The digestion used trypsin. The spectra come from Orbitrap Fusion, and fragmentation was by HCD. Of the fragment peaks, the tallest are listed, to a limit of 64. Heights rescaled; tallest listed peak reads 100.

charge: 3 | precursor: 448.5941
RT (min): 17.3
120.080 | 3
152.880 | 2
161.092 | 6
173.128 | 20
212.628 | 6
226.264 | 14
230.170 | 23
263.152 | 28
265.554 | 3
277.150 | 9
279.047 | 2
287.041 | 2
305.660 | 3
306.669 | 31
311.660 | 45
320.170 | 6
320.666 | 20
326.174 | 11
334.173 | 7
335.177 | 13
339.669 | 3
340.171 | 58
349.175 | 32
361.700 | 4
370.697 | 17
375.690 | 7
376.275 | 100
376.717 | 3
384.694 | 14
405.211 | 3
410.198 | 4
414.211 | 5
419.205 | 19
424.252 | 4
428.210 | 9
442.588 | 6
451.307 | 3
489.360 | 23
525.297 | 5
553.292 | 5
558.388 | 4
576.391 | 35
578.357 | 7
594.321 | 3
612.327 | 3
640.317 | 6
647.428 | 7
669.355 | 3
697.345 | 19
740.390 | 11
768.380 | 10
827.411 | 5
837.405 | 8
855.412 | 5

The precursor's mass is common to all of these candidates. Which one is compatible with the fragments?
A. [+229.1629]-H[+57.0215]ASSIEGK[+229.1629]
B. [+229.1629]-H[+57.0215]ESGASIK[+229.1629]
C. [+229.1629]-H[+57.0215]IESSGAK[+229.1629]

Candidate B. In terms of matched b and y ions, the counts are 5 for A, 16 for B and 3 for C.

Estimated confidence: 0.90
Peak identities: 212.628: b1^2 | 230.170: intact tag | 277.150: b2^2 | 311.660: b3-H2O^2 | 320.666: b3^2 | 340.171: b4-H2O^2 | 349.175: b4^2 | 375.690: b5-H2O^2 | 376.275: y1 | 384.694: b5^2 | 419.205: b6-H2O^2 | 424.252: b1 | 428.210: b6^2 | 442.588: prec-H2O^3 | 489.360: y2 | 525.297: a2 | 553.292: b2 | 576.391: y3 | 612.327: a3 | 640.317: b3 | 647.428: y4 | 697.345: b4 | 740.390: a5 | 768.380: b5 | 837.405: b6-H2O | 855.412: b6